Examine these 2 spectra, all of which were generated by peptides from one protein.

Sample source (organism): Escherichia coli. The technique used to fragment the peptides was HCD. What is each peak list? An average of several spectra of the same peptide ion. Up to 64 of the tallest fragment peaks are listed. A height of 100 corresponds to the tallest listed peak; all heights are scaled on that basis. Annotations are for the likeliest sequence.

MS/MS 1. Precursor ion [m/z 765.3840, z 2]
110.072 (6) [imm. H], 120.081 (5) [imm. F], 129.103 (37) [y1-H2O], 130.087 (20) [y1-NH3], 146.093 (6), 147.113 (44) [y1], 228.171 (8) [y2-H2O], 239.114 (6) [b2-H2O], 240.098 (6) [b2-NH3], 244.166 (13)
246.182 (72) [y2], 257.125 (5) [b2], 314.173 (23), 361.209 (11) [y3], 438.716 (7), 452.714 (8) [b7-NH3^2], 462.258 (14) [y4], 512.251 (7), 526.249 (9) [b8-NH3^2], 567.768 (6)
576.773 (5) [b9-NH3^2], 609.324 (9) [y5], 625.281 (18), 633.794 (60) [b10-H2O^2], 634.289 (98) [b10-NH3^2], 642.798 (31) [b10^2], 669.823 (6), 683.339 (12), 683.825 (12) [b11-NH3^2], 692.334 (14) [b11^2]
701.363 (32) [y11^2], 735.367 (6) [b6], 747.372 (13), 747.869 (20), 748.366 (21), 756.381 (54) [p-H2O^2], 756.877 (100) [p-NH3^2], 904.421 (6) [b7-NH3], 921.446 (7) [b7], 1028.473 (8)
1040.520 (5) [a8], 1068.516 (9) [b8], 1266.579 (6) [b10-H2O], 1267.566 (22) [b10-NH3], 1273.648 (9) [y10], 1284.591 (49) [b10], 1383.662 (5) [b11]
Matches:
1) QQGHRQWFTDVK (firm, 99%)

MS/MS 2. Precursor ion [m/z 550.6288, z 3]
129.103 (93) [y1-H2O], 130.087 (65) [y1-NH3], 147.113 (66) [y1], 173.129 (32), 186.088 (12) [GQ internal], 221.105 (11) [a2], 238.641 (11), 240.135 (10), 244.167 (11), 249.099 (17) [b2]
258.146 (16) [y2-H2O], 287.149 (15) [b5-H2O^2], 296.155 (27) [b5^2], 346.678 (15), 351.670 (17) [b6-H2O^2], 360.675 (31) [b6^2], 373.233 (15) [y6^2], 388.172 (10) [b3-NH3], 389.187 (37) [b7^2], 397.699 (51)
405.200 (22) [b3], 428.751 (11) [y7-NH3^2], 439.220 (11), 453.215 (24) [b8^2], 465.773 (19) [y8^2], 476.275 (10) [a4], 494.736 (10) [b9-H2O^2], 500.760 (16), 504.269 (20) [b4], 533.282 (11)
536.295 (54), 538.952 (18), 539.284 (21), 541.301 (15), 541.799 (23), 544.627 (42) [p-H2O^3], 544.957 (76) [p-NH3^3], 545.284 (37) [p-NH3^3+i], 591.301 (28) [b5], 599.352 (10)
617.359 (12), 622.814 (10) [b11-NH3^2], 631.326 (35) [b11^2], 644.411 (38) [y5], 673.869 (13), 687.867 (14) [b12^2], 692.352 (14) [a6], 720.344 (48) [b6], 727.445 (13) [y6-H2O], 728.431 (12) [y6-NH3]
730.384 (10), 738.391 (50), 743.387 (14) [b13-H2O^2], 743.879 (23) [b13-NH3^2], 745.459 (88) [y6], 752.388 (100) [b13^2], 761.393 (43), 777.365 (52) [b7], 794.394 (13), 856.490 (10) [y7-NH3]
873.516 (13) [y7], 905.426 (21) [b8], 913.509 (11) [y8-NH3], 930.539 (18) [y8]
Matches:
1) Q(pyro)HRVSEGQTVRLEK (firm, 99%)

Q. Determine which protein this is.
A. Large ribosomal subunit protein bL21 (rplU, P0AG48).

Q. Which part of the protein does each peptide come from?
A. QHRVSEGQTVRLEK (11-24), QQGHRQWFTDVK (86-97).

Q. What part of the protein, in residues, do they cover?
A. 26 of 103 residues, which is 25%.